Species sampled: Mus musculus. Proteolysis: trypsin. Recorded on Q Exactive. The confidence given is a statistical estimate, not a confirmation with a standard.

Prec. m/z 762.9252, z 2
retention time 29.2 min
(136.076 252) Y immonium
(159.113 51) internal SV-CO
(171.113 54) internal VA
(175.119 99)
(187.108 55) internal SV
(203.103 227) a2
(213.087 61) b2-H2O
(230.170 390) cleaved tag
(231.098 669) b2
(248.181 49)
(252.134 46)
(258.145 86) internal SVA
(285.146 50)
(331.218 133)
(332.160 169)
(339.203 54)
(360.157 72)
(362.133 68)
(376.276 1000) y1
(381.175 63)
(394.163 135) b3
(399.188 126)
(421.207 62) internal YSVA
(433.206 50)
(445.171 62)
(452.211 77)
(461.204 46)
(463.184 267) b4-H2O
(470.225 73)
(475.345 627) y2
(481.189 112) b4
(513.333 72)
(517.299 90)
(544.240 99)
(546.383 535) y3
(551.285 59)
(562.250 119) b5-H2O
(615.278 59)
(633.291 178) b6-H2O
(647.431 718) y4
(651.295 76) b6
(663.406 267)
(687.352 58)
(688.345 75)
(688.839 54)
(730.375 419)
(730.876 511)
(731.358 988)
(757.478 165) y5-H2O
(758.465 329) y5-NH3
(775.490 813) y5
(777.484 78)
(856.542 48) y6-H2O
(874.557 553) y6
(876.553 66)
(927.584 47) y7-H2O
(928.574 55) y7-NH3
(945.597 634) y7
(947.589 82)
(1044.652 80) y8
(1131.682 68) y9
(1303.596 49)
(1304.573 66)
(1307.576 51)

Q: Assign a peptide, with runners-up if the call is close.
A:
#1 TEYSVAVQTAVK(tmt) [99%]

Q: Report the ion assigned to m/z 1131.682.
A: The m/z 1131.682 peak is y9, meaning the last 9 residues (SVAVQTAVK), charge 1+.

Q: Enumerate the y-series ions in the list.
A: y1, y2, y3, y4, y5, y6, y7, y8 and y9.

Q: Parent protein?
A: Phytanoyl-CoA hydroxylase-interacting protein (Phyhip, Q8K0S0), residues 82 to 93.